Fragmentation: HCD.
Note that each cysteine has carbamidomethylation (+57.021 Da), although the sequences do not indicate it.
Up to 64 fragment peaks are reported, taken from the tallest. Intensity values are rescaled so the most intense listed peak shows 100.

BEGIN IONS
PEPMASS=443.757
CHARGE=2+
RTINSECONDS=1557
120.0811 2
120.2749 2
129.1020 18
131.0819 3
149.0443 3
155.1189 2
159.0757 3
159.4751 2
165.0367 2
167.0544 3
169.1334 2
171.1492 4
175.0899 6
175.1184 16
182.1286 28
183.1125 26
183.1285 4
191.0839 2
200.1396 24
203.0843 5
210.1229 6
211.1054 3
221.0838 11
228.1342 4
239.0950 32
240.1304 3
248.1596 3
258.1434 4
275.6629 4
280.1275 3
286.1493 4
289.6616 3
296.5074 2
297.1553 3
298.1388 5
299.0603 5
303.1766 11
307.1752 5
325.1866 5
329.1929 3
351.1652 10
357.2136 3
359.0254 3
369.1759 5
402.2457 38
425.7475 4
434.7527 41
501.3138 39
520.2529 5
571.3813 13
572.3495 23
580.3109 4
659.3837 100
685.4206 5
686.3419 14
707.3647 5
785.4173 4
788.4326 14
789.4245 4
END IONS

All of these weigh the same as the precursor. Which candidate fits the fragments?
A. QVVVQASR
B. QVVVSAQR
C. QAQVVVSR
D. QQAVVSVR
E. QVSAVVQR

Choose E, QVSAVVQR.

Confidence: confident, 99%
Ions assigned: y1 = 175.12 | y2 = 303.18 | y3 = 402.25 | y4 = 501.31 | y5 = 572.35 | y6 = 659.38 | b2 = 228.13 | y2-17 = 286.15 | b2-18 = 210.12 | b2-17 = 211.11 | b3-18 = 297.16 | b3-17 = 298.14 | b4-17 = 369.18 | a2 = 200.14 | prec-18^2+ = 434.75 | int(SA-28) = 131.08 | int(SA) = 159.08 | int(VSA) = 258.14 | int(VSAV) = 357.21